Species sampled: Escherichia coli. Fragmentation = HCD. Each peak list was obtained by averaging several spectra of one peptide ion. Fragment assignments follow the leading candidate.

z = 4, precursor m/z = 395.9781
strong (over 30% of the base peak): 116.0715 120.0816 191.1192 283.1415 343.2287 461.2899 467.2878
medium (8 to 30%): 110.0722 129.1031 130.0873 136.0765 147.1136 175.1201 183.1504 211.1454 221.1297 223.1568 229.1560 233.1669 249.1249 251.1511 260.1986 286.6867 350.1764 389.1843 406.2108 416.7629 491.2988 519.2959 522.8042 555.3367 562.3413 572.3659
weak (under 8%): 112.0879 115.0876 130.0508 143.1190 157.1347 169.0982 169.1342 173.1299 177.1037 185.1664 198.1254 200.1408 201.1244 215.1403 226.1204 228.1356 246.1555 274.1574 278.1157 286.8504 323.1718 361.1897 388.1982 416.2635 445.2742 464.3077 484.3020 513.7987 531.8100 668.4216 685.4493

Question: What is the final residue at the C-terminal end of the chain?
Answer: Arginine, written R.

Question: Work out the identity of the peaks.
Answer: 120.0816 is F immonium, 467.2878 is y8++, 343.2287 is y6++, 175.1201 is y1, 416.7629 is y7++, 221.1297 is TF-CO internal, 229.1560 is y6+++, 286.6867 is y5++, 522.8042 is y9-H2O++, 519.2959 is b4, 136.0765 is Y immonium, 406.2108 is b3, 555.3367 is y5-NH3, 389.1843 is b3-NH3, 491.2988 is a4, 249.1249 is TF internal, 572.3659 is y5, 668.4216 is y6-NH3, 531.8100 is y9++, 388.1982 is b3-H2O, 484.3020 is y4-NH3, 200.1408 is NI-CO internal, 278.1157 is YN internal, 112.0879 is R-NH3 immonium, 685.4493 is y6, 274.1574 is b2-H2O, 228.1356 is NI internal

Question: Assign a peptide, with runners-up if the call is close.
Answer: {"KYNIETFLAAVRR": 0.99}

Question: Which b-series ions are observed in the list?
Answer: b3 and b4.

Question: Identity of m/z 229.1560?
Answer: It is y6+++ at m/z 229.1560: the last 6 residues (LAAVRR), charge 3+.